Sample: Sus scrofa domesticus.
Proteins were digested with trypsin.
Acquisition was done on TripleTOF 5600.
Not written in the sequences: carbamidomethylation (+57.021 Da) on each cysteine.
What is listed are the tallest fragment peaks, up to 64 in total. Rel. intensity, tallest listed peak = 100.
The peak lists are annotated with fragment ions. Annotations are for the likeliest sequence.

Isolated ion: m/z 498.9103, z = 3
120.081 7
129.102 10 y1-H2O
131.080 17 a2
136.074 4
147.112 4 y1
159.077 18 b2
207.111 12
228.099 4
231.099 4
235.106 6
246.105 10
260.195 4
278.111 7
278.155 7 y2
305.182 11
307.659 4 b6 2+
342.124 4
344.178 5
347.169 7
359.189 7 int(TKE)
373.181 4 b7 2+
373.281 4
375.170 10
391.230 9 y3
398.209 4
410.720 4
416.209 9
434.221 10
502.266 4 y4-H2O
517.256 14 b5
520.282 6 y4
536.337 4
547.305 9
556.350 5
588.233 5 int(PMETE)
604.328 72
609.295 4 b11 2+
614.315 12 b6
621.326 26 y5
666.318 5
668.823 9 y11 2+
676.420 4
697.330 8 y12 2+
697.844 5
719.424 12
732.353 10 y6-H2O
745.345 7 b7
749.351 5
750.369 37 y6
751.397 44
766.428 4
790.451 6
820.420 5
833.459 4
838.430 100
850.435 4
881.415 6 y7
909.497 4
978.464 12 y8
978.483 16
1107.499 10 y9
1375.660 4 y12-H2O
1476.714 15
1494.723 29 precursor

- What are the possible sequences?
  TGTKEPMETELMK (secure, 99%)

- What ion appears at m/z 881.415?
  m/z 881.415 corresponds to y7, i.e. the last 7 residues (METELMK), charge 1+.

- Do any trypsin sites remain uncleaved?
  Yes, 1: after K4.